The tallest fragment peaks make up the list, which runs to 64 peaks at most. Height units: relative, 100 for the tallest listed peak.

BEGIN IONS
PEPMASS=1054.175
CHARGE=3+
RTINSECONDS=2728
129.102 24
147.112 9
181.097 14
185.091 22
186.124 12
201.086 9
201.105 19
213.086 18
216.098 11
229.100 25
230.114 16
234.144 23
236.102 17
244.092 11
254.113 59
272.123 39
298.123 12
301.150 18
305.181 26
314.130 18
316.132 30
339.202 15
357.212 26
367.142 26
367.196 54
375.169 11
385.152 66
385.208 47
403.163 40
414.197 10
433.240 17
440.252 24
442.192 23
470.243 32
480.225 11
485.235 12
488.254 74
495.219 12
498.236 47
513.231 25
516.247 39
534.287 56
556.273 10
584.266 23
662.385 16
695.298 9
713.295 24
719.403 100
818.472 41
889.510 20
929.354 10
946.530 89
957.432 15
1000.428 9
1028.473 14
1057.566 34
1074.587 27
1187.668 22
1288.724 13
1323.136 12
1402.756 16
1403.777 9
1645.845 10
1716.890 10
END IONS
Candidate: MPSSLPDTGAAAESEANENTLQGAVGKTQASK [0.99]
PTMs: none
Formula: C129H214N38O52S
Explained intensity: 78%
Cleavages seen: 22 of 31
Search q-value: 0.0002
Fragment assignments: 129.102: y1-H2O | 147.112: y1 | 185.091: PS internal | 186.124: GK internal | 201.086: AE internal | 201.105: a2 | 213.086: PD internal | 216.098: NT internal | 229.100: b2 | 230.114: TQ internal | 234.144: y2 | 244.092: NE internal | 254.113: PSS-H2O internal | 272.123: PSS internal | 298.123: b3-H2O | 301.150: TQA internal | 305.181: y3 | 316.132: b3 | 375.169: a4 | 385.152: b4-H2O | 385.208: PSSL internal | 403.163: b4 | 433.240: y4 | 442.192: PDTGA internal | 488.254: a5 | 498.236: b5-H2O | 513.231: PDTGAA internal | 516.247: b5 | 534.287: y5 | 662.385: y6 | 719.403: y7 | 818.472: y8 | 889.510: y9 | 946.530: y10 | 957.432: b10 | 1028.473: b11 | 1057.566: y11-NH3 | 1074.587: y11 | 1187.668: y12 | 1288.724: y13 | 1323.136: y27++ | 1402.756: y14 | 1645.845: y16 | 1716.890: y17

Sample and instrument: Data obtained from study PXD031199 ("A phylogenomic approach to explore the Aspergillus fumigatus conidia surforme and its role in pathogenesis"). Conditions of this sample: material: conidial surface peptides (trypsin shaving); medium: potato dextrose agar. Digested with trypsin. The mass spectrometer used for acquisition was Q Exactive HF.